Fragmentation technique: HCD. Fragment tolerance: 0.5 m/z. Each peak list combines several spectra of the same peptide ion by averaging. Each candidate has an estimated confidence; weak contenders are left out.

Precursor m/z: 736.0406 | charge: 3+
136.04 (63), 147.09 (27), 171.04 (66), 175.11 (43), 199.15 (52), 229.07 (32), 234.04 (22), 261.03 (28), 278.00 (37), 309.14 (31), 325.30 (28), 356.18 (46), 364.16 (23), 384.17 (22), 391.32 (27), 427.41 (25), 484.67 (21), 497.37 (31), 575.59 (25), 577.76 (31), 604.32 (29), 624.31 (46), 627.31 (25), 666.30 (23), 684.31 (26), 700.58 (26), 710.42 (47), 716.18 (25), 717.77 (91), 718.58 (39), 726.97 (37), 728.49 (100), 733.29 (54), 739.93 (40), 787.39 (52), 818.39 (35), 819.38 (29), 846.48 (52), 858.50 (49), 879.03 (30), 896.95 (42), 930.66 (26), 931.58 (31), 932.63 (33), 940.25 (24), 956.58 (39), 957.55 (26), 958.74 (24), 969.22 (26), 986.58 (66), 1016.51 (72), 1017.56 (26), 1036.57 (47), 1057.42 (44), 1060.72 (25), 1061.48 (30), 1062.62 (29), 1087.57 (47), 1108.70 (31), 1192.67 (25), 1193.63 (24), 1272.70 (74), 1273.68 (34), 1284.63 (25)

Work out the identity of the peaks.
728.49 (b6), 1016.51 (b18²⁺), 986.58 (y8), 136.04 (imm. Y), 787.39 (y6), 858.50 (y7), 710.42 (b13²⁺), 1036.57 (b9), 624.31 (y5), 1057.42 (y9), 175.11 (y1), 896.95 (y16²⁺), 739.93 (y13²⁺), 575.59 (b10²⁺), 627.31 (b5), 1284.63 (y11), 666.30 (b12-H2O²⁺ or b12-NH3²⁺)

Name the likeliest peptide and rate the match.
1. REEVLTPPNLAQAYGMNFR 0.99

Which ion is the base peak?
At m/z 728.49 the ion is b6, which denotes the first 6 residues (REEVLT), charge 1+.

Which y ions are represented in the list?
y1, y5, y6, y7, y8, y9, y11, y13 and y16.

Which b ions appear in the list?
b5, b6, b9, b10, b13 and b18.

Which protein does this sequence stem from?
Vitamin B12 import ATP-binding protein BtuD (btuD, P06611), residues 217 to 235.